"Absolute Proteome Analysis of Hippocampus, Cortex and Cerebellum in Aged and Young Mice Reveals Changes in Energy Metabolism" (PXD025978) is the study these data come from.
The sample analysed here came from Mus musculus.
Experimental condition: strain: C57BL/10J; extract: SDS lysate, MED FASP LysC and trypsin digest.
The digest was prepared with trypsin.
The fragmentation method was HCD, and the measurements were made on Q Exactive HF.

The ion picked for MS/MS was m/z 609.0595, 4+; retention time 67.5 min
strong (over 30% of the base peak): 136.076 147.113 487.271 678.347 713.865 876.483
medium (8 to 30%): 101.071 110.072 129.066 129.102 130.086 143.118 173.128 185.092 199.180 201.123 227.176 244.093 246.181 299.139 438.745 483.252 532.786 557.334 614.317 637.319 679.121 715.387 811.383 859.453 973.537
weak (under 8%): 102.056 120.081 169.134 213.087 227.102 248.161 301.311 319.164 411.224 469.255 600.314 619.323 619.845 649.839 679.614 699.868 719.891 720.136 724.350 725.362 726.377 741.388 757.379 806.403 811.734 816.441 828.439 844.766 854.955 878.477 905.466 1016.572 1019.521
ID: Q[+0.9840]TARLWAHVYAGAPVSSPEYTK
Conf.: 0.85
Alternatives: -
PTMs: deamidation on Q1
Chemical formula: C111H165N29O33
Monoisotopic mass: 2432.2125 Da
Error: -1.5 ppm
Matched intensity: 42%
Bond coverage: 13 of 21
Protein's organism: Mus musculus
Measured neutral mass: 2432.209 Da
Residues whose order the peaks leave open: Q1-A7, P14-V15, P18-E19
Peak assignments:
a1 102.056
imm. H 110.072
y1-H2O 129.102
y1-NH3 130.086
imm. Y 136.076
y1 147.113
b2-H2O 213.087
y2 248.161
y5²⁺ 319.164
y3 411.224
b8²⁺ 483.252
b9²⁺ 532.786
b10²⁺ 614.317
y5 637.319
b11²⁺ 649.839
b12²⁺ 678.347
b13²⁺ 713.865
y6 724.350
y7 811.383
b7 828.439